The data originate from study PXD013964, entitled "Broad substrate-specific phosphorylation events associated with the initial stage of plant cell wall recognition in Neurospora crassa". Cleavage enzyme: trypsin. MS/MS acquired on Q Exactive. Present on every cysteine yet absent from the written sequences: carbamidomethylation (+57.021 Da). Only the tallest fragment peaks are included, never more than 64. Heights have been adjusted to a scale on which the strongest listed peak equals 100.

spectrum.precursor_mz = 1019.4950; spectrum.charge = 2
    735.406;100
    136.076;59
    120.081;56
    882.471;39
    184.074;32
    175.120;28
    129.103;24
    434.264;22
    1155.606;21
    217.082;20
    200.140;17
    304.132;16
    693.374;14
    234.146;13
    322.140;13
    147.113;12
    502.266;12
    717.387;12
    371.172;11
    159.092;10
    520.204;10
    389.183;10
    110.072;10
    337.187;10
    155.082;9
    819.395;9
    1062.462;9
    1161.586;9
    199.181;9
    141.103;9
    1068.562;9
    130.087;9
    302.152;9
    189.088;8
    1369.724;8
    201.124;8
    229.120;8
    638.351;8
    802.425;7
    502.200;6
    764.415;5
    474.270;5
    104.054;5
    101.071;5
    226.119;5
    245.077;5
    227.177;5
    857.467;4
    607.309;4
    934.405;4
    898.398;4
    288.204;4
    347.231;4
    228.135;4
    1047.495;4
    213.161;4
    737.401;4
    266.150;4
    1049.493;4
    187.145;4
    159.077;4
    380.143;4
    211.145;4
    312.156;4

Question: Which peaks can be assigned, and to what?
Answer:
147.113: y1 +K
234.146: y2 +S
347.231: y3 +L
434.264: y4 +S
638.351: y6 +GF
735.406: y7 +P
882.471: y8 +F
1068.562: y10 +SV
1155.606: y11 +S
1369.724: y13 +TL
217.082: b2 +SE
380.143: b3 +Y
129.103: y1-H2O
130.087: y1-NH3
717.387: y7-H2O
520.204: b5-H2O
189.088: a2
155.082: internal PG
159.077: internal GT
201.124: internal LS
302.152: internal FPG
304.132: internal YGT-H2O
322.140: internal YGT
389.183: internal PGFS
502.266: internal PGFSL
104.054: imm M
120.081: imm F
136.076: imm Y

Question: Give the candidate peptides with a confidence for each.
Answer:
1) SEYGTMTLSSVFPGFSLSK [99%]

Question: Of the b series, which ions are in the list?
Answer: b2 and b3.

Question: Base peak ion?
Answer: The peak at m/z 735.406 is the ion y7, which here means the last 7 residues (PGFSLSK), charge 1+.